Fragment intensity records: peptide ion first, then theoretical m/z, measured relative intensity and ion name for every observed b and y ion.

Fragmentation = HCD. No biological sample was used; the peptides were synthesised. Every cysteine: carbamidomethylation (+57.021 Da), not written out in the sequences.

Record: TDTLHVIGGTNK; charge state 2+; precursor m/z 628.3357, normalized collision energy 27
147.11	18	y1
217.08	21	b2
261.16	17	y2
318.13	48	b3
362.20	5	y3
413.23	53	y8 2+
419.22	9	y4
419.23	9	b8 2+
431.21	8	b4
469.77	21	y9 2+
476.25	61	y5
520.30	84	y10 2+
555.28	1	b11 2+
568.27	57	b5
577.81	19	y11 2+
589.33	85	y6
667.34	70	b6
688.40	76	y7
780.43	38	b7
825.46	100	y8
837.45	9	b8
894.47	8	b9
938.54	14	y9
995.52	9	b10
1039.59	10	y10
1109.56	11	b11
1154.62	1	y11

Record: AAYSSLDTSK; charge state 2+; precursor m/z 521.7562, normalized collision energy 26
143.08	28	b2
147.11	2	y1
234.14	3	y2
306.14	12	b3
335.19	7	y3
393.18	5	b4
450.22	9	y4
450.72	42	y8 2+
480.21	1	b5
486.24	2	y9 2+
563.30	11	y5
593.29	1	b6
650.34	50	y6
708.32	1	b7
737.37	100	y7
900.43	81	y8
971.47	8	y9

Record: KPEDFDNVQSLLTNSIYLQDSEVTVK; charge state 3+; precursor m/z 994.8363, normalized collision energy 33
147.11	48	y1
226.15	12	b2
246.18	25	y2
347.23	80	y3
446.30	46	y4
537.25	12	b9 2+
575.34	12	y5
580.76	11	b10 2+
637.31	31	b11 2+
662.37	66	y6
777.40	74	y7
844.91	11	b15 2+
846.36	23	b7
905.46	91	y8
945.43	32	b8
1018.54	100	y9
1019.54	41	y18 2+
1073.49	15	b9
1160.52	16	b10
1181.60	90	y10
1273.61	43	b11
1294.69	12	y11
1386.69	32	b12
1596.81	21	y14

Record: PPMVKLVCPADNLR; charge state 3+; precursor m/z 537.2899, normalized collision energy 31
175.12	9	y1
195.11	1	b2
288.20	1	y2
326.15	1	b3
343.19	29	y6 2+
383.24	5	b7 2+
402.25	14	y3
423.20	14	y7 2+
425.22	7	b4
463.25	7	b8 2+
517.27	15	y4
547.30	12	b10 2+
553.32	7	b5
588.31	14	y5
593.32	7	y10 2+
604.81	1	b11 2+
642.86	9	y11 2+
666.40	6	b6
685.36	100	y6
708.38	8	y12 2+
756.90	44	y13 2+
765.47	5	b7
845.39	29	y7
925.50	4	b8
944.46	15	y8
1057.55	10	y9
1185.64	4	y10
1284.71	1	y11

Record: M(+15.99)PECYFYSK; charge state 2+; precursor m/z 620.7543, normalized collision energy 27
147.11	33	y1
234.14	83	y2
245.10	33	b2
374.14	20	b3
397.21	64	y3
434.19	2	y6 2+
498.71	2	y7 2+
534.17	6	b4
544.28	71	y4
547.24	100	y8 2+
697.23	11	b5
707.34	30	y5
844.30	14	b6
867.37	54	y6
996.41	49	y7
1007.36	9	b7
1093.47	50	y8

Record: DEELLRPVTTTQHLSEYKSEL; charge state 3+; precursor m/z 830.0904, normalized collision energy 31
132.10	16	y1
245.08	45	b2
348.18	14	y3
374.12	41	b3
476.27	27	y4
487.20	19	b4
527.28	7	b9 2+
553.28	29	y9 2+
600.29	5	b5
639.33	24	y5
667.83	8	y11 2+
756.39	33	b6
760.89	100	b13 2+
768.38	8	y6
768.88	6	y13 2+
817.43	69	b14 2+
818.41	29	y14 2+
853.44	7	b7
855.41	55	y7
860.95	38	b15 2+
866.94	5	y15 2+
925.47	66	b16 2+
952.51	23	b8
968.49	34	y8
1001.53	8	y17 2+
1007.00	57	b17 2+
1053.56	15	b9
1058.08	7	y18 2+
1071.05	36	b18 2+
1105.55	20	y9
1122.60	7	y19 2+
1154.61	10	b10
1179.08	8	b20 2+
1255.65	12	b11
1383.71	38	b12

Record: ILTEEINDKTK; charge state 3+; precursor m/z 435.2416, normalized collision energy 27
147.11	8	y1
227.18	22	b2
248.16	6	y2
303.17	1	y5 2+
328.22	1	b3
359.71	2	y6 2+
376.26	7	y3
424.23	6	y7 2+
488.75	14	y8 2+
491.28	6	y4
539.27	100	y9 2+
579.31	2	b10 2+
586.31	3	b5
595.82	43	y10 2+
605.33	24	y5
718.41	19	y6
847.45	39	y7
976.49	13	y8
1077.54	4	y9

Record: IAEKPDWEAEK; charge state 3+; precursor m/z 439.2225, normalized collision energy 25
147.11	6	y1
185.13	8	b2
276.16	2	y2
314.17	1	b3
347.19	6	y3
437.70	4	y7 2+
476.24	4	y4
485.24	1	b8 2+
501.75	20	y8 2+
566.27	13	y9 2+
601.79	100	y10 2+
654.35	1	b6
662.31	7	y5
777.34	3	y6
840.43	1	b7
874.39	60	y7
969.47	1	b8
1002.49	4	y8

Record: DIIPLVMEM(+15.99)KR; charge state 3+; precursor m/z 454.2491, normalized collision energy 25
175.12	2	y1
225.63	1	y3 2+
229.12	26	b2
303.21	1	y2
342.20	3	b3
355.67	1	y5 2+
405.20	4	y6 2+
439.26	1	b4
450.25	1	y3
461.75	5	y7 2+
510.27	100	y8 2+
552.34	1	b5
566.81	53	y9 2+
579.29	3	y4
710.33	9	y5
809.40	10	y6
922.48	4	y7
1019.54	1	y8

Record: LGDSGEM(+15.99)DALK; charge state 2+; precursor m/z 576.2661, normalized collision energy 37
147.11	77	y1
171.11	85	b2
260.20	30	y2
286.14	39	b3
297.15	9	y5 2+
331.23	40	y3
373.17	10	b4
446.26	16	y4
593.30	36	y5
722.34	26	y6
779.36	41	y7
866.39	64	y8
981.42	36	y9
1038.44	100	y10

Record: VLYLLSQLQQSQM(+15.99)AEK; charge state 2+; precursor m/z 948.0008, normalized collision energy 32
147.11	12	y1
213.16	57	b2
276.16	6	y2
347.19	15	y3
376.22	100	b3
489.31	42	b4
494.23	16	y4
539.76	1	y9 2+
602.39	14	b5
622.29	9	y5
647.31	1	y11 2+
689.42	3	b6
703.85	2	y12 2+
709.32	33	y6
817.48	8	b7
837.38	24	y7
930.57	7	b8
965.44	31	y8
1058.62	1	b9
1078.52	35	y9
1186.68	2	b10
1206.58	17	y10
1293.61	57	y11
1406.69	24	y12
1519.78	7	y13
1682.84	2	y14

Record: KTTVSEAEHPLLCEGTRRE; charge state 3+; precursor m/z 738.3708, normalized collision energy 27
148.06	36	y1
230.15	16	b2
430.27	8	b4
615.82	17	y10 2+
684.35	33	y11 2+
748.87	10	y12 2+
784.39	29	y13 2+
848.91	18	y14 2+
892.42	100	y15 2+
941.96	40	y16 2+
992.48	89	y17 2+
1043.01	96	y18 2+